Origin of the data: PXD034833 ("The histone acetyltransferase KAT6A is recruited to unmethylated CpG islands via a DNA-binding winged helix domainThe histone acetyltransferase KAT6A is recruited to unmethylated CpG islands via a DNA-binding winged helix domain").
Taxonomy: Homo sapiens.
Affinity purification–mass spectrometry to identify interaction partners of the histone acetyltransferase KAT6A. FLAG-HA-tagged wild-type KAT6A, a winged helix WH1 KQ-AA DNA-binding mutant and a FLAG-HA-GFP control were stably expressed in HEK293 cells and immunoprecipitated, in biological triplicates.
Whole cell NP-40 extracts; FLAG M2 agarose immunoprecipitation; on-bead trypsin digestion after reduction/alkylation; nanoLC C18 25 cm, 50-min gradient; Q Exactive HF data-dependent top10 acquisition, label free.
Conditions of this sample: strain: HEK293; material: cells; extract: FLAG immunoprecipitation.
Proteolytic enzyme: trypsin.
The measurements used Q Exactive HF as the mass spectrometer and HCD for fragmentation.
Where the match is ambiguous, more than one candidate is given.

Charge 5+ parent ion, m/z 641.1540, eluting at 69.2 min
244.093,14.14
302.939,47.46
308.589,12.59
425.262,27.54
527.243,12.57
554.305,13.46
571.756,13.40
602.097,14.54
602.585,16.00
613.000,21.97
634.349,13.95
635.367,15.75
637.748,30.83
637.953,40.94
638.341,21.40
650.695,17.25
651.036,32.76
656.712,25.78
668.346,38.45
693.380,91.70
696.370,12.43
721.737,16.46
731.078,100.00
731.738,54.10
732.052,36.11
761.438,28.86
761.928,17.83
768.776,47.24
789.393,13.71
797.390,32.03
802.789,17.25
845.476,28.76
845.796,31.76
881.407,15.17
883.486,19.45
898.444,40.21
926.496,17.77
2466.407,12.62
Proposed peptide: VRELELELDRLRAENLQLLTENELHR
Reliability: 90%
Theoretical neutral mass: 3200.7266 Da | Precursor mass error: +2.2 ppm | Cleavages seen: 10 of 25 | Protein: Protein HEXIM1 (HEXIM1, O94992) | Taxon: Homo sapiens | Observed mass: 3200.734 Da | Order taken from the database: V1-R12, A13-N15, L24-R26
Peak labels:
244.093: int(EN)
425.262: y3
554.305: y4
613.000: b15^3+
637.748: precursor-NH3^5+
637.953: precursor-NH3^5+ 13C
650.695: b16^3+
668.346: y5
693.380: b17^3+
731.078: b18^3+
761.928: b12^2+
768.776: b19^3+
797.390: y6
845.476: b21^3+
881.407: y7-NH3
883.486: b22^3+
898.444: y7
926.496: b23^3+